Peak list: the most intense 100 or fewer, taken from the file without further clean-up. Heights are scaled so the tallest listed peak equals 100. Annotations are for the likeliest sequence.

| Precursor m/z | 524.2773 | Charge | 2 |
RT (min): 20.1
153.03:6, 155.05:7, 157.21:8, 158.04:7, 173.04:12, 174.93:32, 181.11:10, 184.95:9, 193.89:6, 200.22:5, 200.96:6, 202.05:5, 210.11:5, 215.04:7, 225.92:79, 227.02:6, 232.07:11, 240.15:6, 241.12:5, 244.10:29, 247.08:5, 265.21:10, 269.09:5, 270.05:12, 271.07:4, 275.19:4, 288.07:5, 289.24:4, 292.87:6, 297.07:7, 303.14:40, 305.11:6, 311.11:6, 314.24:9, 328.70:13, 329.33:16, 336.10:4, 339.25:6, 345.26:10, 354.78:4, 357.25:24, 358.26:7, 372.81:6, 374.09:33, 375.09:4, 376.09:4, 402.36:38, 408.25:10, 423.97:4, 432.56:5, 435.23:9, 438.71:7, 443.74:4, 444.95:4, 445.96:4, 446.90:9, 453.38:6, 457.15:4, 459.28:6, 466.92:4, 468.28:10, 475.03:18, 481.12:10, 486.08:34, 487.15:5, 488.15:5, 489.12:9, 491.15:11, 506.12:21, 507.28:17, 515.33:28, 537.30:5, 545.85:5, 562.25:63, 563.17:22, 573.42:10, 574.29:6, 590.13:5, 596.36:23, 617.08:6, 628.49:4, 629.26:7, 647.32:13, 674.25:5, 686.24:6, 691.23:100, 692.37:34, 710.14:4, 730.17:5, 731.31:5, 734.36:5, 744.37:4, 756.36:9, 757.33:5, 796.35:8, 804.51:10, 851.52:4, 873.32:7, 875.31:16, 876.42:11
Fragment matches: y1 +R 174.93, y2 +Q 303.14, y3 +A 374.09, y4 +T 475.03, y5 +S 562.25, y6 +E 691.23, y7 +I 804.51, y8 +A 875.31, b2 +AT 173.04, b3 +A 244.10, b4 +I 357.25, b5 +E 486.08, b9 873.32, y4-H2O 457.15, b2-H2O 155.05, b3-H2O 225.92, b4-H2O 339.25, b5-H2O 468.28, precursor-H2O^2 515.33, b4 13C 358.26, y3 13C 375.09, b5 13C 487.15, y5 13C 563.17, y6 13C 692.37, y8 13C 876.42
Putative peptide: ATAIESTAQR 0.99
PTMs: none | Elemental formula: C42H74N14O17 | Precursor error: +4.2 ppm | Cleavages seen: 8 of 9 | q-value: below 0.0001 | Protein: Protein YibA (yibA, P0ADK7) | Protein positions: 109-118 | Protein's organism: Escherichia coli | Measured neutral mass: 1046.540 Da

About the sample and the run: Derived from Escherichia coli. Sample details: material: cells. Proteolytic enzyme: trypsin. The peptide ions were fragmented by CID; the mass spectrometer was LTQ Orbitrap Elite. Fragments were measured at unit resolution, so match them within 0.5 m/z.